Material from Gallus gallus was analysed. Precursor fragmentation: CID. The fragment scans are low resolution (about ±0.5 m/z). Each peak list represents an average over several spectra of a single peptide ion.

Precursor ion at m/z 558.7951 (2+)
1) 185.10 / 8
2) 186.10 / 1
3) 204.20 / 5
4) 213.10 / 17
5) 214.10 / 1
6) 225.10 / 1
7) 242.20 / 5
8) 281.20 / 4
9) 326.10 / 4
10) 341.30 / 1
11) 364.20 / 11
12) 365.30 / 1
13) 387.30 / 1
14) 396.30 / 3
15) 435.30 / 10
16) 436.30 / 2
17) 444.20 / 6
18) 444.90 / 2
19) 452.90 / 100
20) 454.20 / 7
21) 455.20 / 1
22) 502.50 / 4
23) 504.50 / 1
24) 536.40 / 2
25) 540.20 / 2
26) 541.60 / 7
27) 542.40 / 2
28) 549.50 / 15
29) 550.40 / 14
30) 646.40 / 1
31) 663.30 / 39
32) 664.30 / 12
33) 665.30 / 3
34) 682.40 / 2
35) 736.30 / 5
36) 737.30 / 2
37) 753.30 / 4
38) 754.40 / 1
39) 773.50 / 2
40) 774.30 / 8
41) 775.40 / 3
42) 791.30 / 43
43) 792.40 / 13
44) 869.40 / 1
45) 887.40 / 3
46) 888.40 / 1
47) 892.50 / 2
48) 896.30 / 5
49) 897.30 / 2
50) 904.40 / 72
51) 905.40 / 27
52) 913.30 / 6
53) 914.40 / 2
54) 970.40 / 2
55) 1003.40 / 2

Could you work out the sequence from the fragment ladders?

The 2+ precursor ion, m/z 558.7951, has neutral mass 1115.576 Da.

Take water plus a proton (19.018) as the start and read the y series from the C-terminus:
y2 204.20: +185.18 = maybe A + N, or G + K/Q; order not shown
y? 364.20: +160.00 = maybe C + G; order not shown
y? 435.30: +71.10 = A
y? 663.30: +228.00 = maybe D + L/I, or E + V, or M + P, or N + N; order not shown
y? 791.30: +128.00 = K/Q
y? 904.40: +113.10 = L/I
y? 1003.40: +99.00 = V
Subtract the last y ion from the whole peptide (MH+): 113.18 = L/I

The b-ion series, read from the N-terminus, with a start of 1.007 (one proton):
b2 213.10: +212.09 = maybe D + P, or L/I + V; order not shown
b3 326.10: +113.00 = L/I
b4 454.20: +128.10 = K/Q
b6 682.40: +228.20 = maybe D + L/I, or E + V, or M + P, or N + N; order not shown
b7 753.30: +70.90 = A
b? 913.30: +160.00 = maybe C + G; order not shown
How far from the last b ion to MH+ minus water? 185.27 = maybe A + N, or G + K/Q; order not shown

Together the steps give LVL(K/Q)<gap 228.20>A<gap 160.00><gap 185.18>, with each open stretch written as its mass. Read L as L or I.

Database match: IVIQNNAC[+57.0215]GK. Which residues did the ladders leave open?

The gap of 228.20 is NN, calculated 228.086.
The gap of 160.00 is C[+57.0215], calculated 160.031.
The gap of 185.18 is GK, calculated 185.116.
Whole peptide: calculated 1115.576 Da, measured 1115.576.

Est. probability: 99%
Fragment assignments:
  185.10 a2
  204.20 y2
  213.10 b2
  326.10 b3
  364.20 y3
  365.30 y3+i
  396.30 y7(2+)
  435.30 y4
  452.90 y8(2+)
  454.20 b4
  455.20 b4+i
  502.50 y9(2+)
  663.30 y6
  682.40 b6
  736.30 b7-17
  737.30 b7-17+i
  753.30 b7
  754.40 b7+i
  774.30 y7-17
  775.40 y7-17+i
  791.30 y7
  792.40 y7+i
  887.40 y8-17
  888.40 y8-17+i
  896.30 b8-17
  897.30 b8-17+i
  904.40 y8
  905.40 y8+i
  913.30 b8
  914.40 b8+i
  1003.40 y9